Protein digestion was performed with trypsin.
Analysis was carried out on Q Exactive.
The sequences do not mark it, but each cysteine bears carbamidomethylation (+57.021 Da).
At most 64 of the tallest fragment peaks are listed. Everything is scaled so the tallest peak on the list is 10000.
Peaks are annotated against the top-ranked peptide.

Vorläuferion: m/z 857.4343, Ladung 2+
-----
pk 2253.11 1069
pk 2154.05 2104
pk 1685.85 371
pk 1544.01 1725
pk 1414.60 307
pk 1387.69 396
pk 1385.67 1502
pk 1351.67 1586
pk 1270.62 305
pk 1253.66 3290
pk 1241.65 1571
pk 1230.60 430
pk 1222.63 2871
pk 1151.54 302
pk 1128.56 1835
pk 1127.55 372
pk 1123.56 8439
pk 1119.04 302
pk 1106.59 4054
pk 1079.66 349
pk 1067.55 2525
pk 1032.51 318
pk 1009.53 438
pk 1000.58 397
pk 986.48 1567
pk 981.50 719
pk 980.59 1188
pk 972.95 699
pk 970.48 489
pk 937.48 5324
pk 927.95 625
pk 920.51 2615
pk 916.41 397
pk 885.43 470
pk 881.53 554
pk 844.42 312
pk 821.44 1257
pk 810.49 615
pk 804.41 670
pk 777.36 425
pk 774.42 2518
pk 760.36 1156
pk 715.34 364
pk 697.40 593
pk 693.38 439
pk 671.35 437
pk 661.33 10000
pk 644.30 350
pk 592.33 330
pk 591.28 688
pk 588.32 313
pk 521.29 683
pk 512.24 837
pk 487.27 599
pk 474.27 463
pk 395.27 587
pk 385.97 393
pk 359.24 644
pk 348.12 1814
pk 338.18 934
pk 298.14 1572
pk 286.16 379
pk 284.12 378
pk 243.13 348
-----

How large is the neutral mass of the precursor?
The calculation (m/z − 1.00728) × 2 returns 1712.854 Da.

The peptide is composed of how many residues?
Residue count: 15.

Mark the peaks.
mz,ion
1106.59,y10
1253.66,y11
920.51,y9
348.12,b3
821.44,y8
521.29,y5
804.41,y8-NH3
693.38,y7
592.33,y6

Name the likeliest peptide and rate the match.
SEMLFWVQTASLSSK [99%]
Another precursor seems to contribute: KMNIPIIAVVDTNCNPEGIDYPIPGNDDAIR/4 at m/z 856.93, with y3 359.24, y4 474.27, b4 487.27, b6 697.40, y7 760.36, b7 810.49, b8 881.53, b9 980.59, y10 1067.55